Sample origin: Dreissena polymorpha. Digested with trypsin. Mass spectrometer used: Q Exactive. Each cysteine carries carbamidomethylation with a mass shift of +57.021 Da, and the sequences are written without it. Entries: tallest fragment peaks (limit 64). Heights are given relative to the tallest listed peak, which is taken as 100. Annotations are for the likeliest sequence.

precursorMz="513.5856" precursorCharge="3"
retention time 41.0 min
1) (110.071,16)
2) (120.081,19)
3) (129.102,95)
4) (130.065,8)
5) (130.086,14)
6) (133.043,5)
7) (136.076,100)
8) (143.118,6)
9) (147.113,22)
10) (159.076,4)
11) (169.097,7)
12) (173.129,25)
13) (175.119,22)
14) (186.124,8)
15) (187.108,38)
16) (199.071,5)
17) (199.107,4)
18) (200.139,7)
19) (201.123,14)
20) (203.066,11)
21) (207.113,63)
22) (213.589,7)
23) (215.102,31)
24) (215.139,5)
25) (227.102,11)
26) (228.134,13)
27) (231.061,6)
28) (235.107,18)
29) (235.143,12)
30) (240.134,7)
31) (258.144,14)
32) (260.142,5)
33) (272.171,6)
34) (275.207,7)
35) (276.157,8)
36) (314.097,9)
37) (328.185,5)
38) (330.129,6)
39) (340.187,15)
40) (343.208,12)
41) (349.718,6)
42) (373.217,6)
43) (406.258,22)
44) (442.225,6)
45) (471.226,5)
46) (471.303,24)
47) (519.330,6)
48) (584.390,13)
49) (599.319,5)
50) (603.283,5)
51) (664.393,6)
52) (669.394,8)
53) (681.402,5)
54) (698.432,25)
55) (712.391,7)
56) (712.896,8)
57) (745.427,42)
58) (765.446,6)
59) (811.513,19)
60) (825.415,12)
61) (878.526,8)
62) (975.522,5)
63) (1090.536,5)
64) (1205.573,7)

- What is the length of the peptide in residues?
  Peptide length = 13 residues.

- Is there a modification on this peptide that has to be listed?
  Negative.

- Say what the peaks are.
  y1 +K (147.113), y2 +K (275.207), y4 +LM (519.330), y6 +PE (745.427), y6^2+ (373.217), y8 +TE (975.522), y9 +D (1090.536), y10 +D (1205.573), y10^2+ (603.283), b2 +AY (235.107), y1-H2O (129.102), y1-NH3 (130.086), a2 (207.113), internal VDD (330.129), internal PEL (340.187), internal PELM (471.226), internal PELMK (599.319), Imm-Y (136.076)

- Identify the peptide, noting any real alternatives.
  AYVDDTEPELMKK (99%)

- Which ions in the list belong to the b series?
  b2.